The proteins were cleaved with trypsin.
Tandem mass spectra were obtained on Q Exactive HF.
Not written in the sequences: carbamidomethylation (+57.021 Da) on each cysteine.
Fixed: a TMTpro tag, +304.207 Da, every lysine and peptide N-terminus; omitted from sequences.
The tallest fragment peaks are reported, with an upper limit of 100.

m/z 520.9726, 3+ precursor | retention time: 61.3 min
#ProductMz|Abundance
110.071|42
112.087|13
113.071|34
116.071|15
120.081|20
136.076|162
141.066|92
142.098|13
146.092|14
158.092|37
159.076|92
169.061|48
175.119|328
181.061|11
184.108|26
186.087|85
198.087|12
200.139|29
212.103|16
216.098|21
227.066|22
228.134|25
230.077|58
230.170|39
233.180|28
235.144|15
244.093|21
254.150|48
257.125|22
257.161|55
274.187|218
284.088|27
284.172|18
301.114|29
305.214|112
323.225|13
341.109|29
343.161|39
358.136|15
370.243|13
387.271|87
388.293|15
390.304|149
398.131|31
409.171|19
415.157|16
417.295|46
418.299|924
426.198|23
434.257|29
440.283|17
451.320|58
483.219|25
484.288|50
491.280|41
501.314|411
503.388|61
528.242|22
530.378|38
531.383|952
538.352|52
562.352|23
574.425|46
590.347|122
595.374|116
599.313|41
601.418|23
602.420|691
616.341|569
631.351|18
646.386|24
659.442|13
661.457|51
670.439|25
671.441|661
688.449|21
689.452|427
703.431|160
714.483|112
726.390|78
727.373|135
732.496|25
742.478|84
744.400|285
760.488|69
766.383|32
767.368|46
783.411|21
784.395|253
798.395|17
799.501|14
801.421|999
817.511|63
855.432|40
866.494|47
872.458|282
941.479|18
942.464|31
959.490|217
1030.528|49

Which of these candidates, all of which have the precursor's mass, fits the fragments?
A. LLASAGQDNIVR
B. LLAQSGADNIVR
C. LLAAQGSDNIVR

Option: A; peptide: LLASAGQDNIVR. Compare the matched b and y ions: 16 for A, 12 for B and 10 for C.

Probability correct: 99%
Ions assigned:
y1: 175.119
y2: 274.187
y3: 387.271
y4: 501.314
y5: 616.341
y6: 744.400
y7: 801.421
y8: 872.458
y9: 959.490
y10: 1030.528
b1: 418.299
b2: 531.383
b3: 602.420
b4: 689.452
b5: 760.488
b6: 817.511
y1-NH3: 158.092
y2-NH3: 257.161
y3-NH3: 370.243
y4-NH3: 484.288
y5-NH3: 599.313
y6-H2O: 726.390
y6-NH3: 727.373
y7-H2O: 783.411
y7-NH3: 784.395
y8-NH3: 855.432
y9-H2O: 941.479
y9-NH3: 942.464
b4-H2O: 671.441
b5-H2O: 742.478
b6-H2O: 799.501
a1: 390.304
a2: 503.388
a3: 574.425
a4: 661.457
a5: 732.496
internal AS-H2O: 141.066
internal AS: 159.076
internal GQ: 186.087
internal SAG-H2O: 198.087
internal NI-CO: 200.139
internal SAG: 216.098
internal NI: 228.134
internal DN: 230.077
internal QD: 244.093
internal AGQ: 257.125
internal GQD: 301.114
internal DNI: 343.161
internal QDN: 358.136
internal GQDN: 415.157
immonium R-NH3: 112.087
intact tag: 305.214